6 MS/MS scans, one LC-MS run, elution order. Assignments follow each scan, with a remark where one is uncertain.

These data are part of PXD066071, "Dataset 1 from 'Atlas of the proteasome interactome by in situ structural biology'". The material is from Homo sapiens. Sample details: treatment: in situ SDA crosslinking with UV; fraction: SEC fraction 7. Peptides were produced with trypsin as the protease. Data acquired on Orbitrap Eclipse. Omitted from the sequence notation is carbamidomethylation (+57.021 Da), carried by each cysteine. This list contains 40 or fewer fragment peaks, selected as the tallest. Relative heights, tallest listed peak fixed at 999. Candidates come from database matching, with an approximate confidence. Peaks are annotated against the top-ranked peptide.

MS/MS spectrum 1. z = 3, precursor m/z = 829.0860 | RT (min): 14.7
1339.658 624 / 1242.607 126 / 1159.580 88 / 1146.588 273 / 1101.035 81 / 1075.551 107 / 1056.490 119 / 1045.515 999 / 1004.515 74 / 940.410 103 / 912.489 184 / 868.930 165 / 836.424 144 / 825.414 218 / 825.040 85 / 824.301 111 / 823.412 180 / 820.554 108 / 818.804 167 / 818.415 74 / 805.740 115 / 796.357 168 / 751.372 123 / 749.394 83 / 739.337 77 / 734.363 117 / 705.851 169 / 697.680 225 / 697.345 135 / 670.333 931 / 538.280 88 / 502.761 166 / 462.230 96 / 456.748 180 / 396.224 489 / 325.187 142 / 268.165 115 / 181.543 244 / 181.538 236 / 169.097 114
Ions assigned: 912.489 = y8; 456.748 = y8(2+); 1242.607 = y12; 1339.658 = y13; 670.333 = y13(2+); 705.851 = y14(2+); 825.414 = y17(2+); 868.930 = y18(2+); 1045.515 = y21(2+); 169.097 = b2; 268.165 = b3; 396.224 = b4; 749.394 = b7; 836.424 = b8; 1004.515 = b10; 1075.551 = b11; 1146.588 = b12; 1101.035 = y22-17(2+); 818.415 = b8-18; 823.412 = prec-17(3+); 325.187 = PVQ internal
Candidate: APVQPQQSPAAAPGGTDEKPS(-h2o)GKER
Probability: 15%
Alternatives: APVQPQQSPAAAPGGTDE(-h2o)KPSGKER [10%]; APVQPQQSPAAAPGGTDEKPSGKE(-h2o)R [10%]
Too few site-determining ions to place the modification firmly.

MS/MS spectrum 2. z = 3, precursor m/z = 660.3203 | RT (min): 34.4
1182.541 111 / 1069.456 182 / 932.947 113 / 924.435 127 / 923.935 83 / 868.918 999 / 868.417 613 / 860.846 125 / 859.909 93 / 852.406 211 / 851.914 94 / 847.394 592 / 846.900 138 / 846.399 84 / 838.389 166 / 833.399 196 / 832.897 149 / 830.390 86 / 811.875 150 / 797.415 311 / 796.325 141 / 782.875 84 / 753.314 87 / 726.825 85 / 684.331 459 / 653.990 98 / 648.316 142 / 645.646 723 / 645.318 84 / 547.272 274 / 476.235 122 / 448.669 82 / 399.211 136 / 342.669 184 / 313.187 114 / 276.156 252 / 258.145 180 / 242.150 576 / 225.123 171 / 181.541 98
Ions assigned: 276.156 = y2; 476.235 = y4; 547.272 = y5; 684.331 = y6; 342.669 = y6(2+); 797.415 = y7; 399.211 = y7(2+); 726.825 = y13(2+); 242.150 = b2; 313.187 = b3; 1069.456 = b10; 1182.541 = b11; 852.406 = b16(2+); 258.145 = y2-18; 924.435 = y17-18(2+); 225.123 = b2-17
Candidate: LQATLDMQSGIIHAAEEK with an aluminium ion in place of three protons (+23.958 Da) (unlocalised)
Probability: 90%
Alternatives: none in contention

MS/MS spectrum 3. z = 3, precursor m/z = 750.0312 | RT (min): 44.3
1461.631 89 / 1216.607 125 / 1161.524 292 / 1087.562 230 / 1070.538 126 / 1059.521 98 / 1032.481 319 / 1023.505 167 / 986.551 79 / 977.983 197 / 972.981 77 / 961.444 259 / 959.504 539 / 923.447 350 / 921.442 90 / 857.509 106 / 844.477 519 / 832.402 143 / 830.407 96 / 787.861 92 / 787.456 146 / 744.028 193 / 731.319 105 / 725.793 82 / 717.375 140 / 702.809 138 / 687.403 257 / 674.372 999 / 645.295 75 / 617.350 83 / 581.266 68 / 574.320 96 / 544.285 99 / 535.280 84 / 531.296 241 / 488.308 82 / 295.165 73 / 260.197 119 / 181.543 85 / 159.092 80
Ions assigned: 260.197 = y2; 488.308 = y4; 617.350 = y5; 674.372 = y6; 787.456 = y7; 844.477 = y8; 959.504 = y9; 1087.562 = y10; 544.285 = y10(2+); 1216.607 = y11; 531.296 = b5; 717.375 = b6; 832.402 = b7; 961.444 = b8; 1032.481 = b9; 1161.524 = b10; 581.266 = b10(2+); 645.295 = b11(2+); 702.809 = b12(2+); 1461.631 = b13; 731.319 = b13(2+); 787.861 = b14(2+); 1070.538 = y10-17; 535.280 = y10-18(2+); 744.028 = prec-18(3+); 159.092 = Imm-W
Candidate: KMATVWDEAEQDGIGEEVLK
Probability: 99%
Alternatives: none in contention
Error: -0.5 ppm

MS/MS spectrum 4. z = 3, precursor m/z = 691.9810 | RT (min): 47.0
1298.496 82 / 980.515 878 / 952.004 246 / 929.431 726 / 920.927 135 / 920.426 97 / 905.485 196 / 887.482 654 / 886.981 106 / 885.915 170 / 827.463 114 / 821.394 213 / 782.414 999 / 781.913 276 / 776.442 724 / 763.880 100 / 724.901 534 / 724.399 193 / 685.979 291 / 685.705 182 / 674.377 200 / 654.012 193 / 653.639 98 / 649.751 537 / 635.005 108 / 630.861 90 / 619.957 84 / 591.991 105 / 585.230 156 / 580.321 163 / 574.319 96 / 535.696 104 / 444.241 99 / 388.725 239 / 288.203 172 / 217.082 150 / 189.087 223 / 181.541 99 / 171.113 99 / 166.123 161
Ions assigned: 580.321 = y6; 776.442 = y8; 388.725 = y8(2+); 905.485 = y9; 763.880 = y14(2+); 821.394 = y15(2+); 885.915 = y16(2+); 929.431 = y17(2+); 619.957 = y17(3+); 653.639 = y18(3+); 217.082 = b2; 1298.496 = b11; 887.482 = y9-18; 444.241 = y9-18(2+); 920.426 = y17-18(2+); 189.087 = a2; 685.979 = prec-18(3+); 171.113 = VA internal; 920.927 = y17-18(2+) M+1
Candidate: DTSEDIEELVEPVAAHGPK, carrying a calcium ion in place of two protons (+37.947 Da) at an undetermined site
Probability: 40%
Alternatives: none in contention

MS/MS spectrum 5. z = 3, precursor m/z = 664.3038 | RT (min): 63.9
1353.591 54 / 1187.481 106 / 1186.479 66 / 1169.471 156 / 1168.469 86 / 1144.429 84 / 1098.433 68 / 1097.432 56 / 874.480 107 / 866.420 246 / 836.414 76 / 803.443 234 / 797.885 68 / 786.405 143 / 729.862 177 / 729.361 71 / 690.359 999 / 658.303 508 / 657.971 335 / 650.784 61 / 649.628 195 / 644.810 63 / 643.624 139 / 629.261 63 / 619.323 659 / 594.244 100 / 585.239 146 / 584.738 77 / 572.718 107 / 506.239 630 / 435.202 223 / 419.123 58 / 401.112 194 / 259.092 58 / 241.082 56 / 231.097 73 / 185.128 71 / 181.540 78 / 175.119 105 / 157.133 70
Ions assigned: -
Candidate: not identified

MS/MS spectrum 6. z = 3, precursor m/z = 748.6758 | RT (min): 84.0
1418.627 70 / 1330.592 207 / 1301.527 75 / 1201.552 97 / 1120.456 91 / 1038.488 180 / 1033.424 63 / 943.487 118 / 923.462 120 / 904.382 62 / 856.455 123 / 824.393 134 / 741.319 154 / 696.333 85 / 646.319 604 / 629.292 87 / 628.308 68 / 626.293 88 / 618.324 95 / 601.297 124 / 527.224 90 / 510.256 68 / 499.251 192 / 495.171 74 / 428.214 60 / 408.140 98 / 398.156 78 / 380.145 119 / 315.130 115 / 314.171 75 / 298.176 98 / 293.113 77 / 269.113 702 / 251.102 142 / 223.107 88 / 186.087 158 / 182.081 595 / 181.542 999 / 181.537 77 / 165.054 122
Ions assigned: 182.081 = y1; 269.113 = y2; 398.156 = y3; 1301.527 = y10; 186.087 = b2; 315.130 = b3; 428.214 = b4; 499.251 = b5; 646.319 = b6; 856.455 = b8; 943.487 = b9; 251.102 = y2-18; 380.145 = y3-18; 628.308 = b6-18; 629.292 = b6-17; 618.324 = a6; 293.113 = YE internal; 298.176 = PLS internal; 314.171 = ELA internal; 408.140 = DYE internal; 495.171 = DYES internal; 510.256 = PLSPD internal; 527.224 = PDWQ internal; 626.293 = PDWQV internal; 696.333 = PLSPDW internal; 741.319 = PDWQVD internal
Candidate: GQELAFPLSPDWQVDYESY
Probability: 99%
Alternatives: none in contention
Error: -0.1 ppm